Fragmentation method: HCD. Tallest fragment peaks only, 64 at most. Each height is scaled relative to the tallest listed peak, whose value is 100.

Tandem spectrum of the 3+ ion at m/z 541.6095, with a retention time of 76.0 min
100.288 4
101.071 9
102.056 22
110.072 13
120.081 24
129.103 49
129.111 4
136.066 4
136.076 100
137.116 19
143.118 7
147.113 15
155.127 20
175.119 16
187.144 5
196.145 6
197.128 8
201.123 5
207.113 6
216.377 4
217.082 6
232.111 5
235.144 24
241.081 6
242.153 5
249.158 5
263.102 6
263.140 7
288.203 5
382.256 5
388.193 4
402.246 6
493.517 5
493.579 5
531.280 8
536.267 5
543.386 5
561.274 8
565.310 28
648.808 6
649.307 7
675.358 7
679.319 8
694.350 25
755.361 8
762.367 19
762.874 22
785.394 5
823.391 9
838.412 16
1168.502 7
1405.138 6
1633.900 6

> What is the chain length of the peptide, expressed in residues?
Length: 14 residues.

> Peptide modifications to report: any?
No, there is none to report.

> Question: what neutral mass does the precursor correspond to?
1621.807 Da, i.e. (m/z − 1.00728) × 3.

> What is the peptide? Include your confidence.
  VGGIKEDTEEYNLR (prob. 99%)

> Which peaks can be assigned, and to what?
175.119 is y1 +R | 288.203 is y2 +L | 402.246 is y3 +N | 565.310 is y4 +Y | 694.350 is y5 +E | 823.391 is y6 +E | 1168.502 is y9 +EDT | 648.808 is y10++ +K | 762.367 is y13++ +GGI | 129.103 is a2 | 217.082 is int. DT | 102.056 is E immonium | 136.076 is Y immonium | 649.307 is y10++ 13C | 762.874 is y13++ 13C

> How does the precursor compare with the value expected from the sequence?
Theoretical m/z = 541.6055, thus error = +7.3 ppm.

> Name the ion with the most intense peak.
The ion at m/z 136.076 is Y immonium, corresponding to the immonium ion of tyrosine.

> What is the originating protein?
Heterogeneous nuclear ribonucleoprotein A3 (HNRNPA3, P51991), residues 130 to 143.

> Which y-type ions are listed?
y1, y2, y3, y4, y5, y6, y9, y10 and y13.